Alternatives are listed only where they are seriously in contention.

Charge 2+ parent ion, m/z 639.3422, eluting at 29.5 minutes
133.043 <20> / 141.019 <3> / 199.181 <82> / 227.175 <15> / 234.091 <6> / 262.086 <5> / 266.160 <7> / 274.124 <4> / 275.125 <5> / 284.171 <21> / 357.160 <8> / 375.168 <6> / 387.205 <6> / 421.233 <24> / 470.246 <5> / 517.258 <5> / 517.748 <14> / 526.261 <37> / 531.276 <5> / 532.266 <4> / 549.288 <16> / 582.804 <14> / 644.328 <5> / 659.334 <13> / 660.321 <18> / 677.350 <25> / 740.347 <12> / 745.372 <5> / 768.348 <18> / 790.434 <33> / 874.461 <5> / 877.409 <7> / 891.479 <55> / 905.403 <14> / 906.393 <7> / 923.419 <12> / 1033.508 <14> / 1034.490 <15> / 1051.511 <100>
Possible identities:
* LIC(+57.02)TIQQHHK, 0.99
PTMs: carbamidomethylation on C3 | Monoisotopic mass: 1276.6710 Da | Matched intensity: 86% | Backbone bonds with an ion: 8 of 9 | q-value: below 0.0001 | Species: Homo sapiens
Ions assigned:
m/z 1051.511: y8
m/z 199.181: a2
m/z 891.479: y7
m/z 526.261: y8(2+)
m/z 790.434: y6
m/z 677.350: y5
m/z 421.233: y3
m/z 284.171: y2
m/z 133.043: C(cam) immonium
m/z 660.321: y5-NH3
m/z 549.288: y4
m/z 1034.490: y8-NH3
m/z 227.175: b2
m/z 1033.508: y8-H2O
m/z 582.804: y9(2+)
m/z 517.748: y8-NH3(2+)
m/z 357.160: internal IC(+57.02)T-H2O
m/z 266.160: y2-H2O
m/z 375.168: internal IC(+57.02)T
m/z 387.205: b3
m/z 234.091: internal C(+57.02)T-CO
m/z 531.276: y4-H2O
m/z 874.461: y7-NH3
m/z 275.125: internal HH
m/z 470.246: b4-H2O
m/z 262.086: internal C(+57.02)T
m/z 517.258: y8-H2O(2+)
m/z 532.266: y4-NH3
m/z 274.124: internal IC(+57.02)

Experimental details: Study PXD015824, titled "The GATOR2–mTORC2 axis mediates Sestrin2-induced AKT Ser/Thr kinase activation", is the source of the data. The sample was obtained from Homo sapiens. Experimental condition: strain: HepG2; material: cell lysate; extract: anti-Flag pull-down; time: 24 h after adenovirus. The proteins were cleaved with trypsin. Instrument = Orbitrap Fusion; fragmentation = HCD.